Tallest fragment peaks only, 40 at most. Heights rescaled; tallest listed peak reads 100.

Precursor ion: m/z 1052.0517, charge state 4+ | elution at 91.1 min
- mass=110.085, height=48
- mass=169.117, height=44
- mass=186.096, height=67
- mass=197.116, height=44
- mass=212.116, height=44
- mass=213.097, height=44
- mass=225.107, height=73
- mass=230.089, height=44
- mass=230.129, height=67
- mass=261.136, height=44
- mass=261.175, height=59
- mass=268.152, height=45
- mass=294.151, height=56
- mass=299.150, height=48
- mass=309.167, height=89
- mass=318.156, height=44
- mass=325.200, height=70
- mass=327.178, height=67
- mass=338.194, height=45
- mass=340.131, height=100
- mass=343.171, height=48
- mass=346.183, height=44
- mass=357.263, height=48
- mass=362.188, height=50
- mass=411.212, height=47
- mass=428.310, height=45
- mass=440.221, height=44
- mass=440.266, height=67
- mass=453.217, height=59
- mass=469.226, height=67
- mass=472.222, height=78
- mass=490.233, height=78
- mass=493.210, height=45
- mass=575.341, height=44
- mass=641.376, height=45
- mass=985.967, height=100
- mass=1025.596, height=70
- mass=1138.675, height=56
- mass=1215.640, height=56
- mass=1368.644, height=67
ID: YPTQITLMVLSHDIENDLQVSALNAASAALFLSHIAPIK - 60%; none of these - 40%
Neutral mass: 4204.178 Da
Identified fragments: 985.967 is b17++; 490.233 is b4; 472.222 is b4-H2O; 1025.596 is y9; 1138.675 is y10

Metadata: Experimental condition: organism: Helicobacter pylori. The proteins had been digested by trypsin.